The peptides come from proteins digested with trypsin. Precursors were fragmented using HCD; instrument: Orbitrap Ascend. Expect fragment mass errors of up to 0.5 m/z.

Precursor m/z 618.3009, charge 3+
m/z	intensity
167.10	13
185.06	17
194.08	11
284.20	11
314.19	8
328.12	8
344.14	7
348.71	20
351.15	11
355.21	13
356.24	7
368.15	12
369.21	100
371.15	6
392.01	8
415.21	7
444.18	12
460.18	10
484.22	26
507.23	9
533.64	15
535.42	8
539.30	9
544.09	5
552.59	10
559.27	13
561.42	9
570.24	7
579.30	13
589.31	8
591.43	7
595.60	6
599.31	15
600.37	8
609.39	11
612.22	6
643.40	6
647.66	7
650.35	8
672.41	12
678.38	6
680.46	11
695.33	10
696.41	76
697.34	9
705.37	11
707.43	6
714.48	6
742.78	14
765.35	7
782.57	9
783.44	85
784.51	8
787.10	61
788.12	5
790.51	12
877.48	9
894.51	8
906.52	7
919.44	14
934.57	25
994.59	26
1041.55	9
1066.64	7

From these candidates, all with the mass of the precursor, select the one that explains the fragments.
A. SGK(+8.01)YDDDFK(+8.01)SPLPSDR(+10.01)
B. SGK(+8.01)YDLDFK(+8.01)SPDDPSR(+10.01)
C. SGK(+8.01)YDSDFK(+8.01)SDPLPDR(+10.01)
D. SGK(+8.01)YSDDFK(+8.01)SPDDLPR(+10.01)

B, SGK(+8.01)YDLDFK(+8.01)SPDDPSR(+10.01). Counting the matched b and y ions gives 8 for A, 23 for B, 7 for C and 5 for D.

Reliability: firm
Fragment assignments:
185.06 → y1
369.21 → y3
484.22 → y4
599.31 → y5
696.41 → y6
348.71 → y6^2+
783.44 → y7
919.44 → y8
460.18 → y8^2+
1066.64 → y9
533.64 → y9^2+
591.43 → y10^2+
705.37 → y12^2+
787.10 → y13^2+
444.18 → b4
559.27 → b5
672.41 → b6
934.57 → b8
579.30 → b10^2+
742.78 → b13^2+
167.10 → y1-18
351.15 → y3-18
678.38 → y6-18
765.35 → y7-18
782.57 → b14-18^2+
600.37 → y5 iso1
697.34 → y6 iso1
784.51 → y7 iso1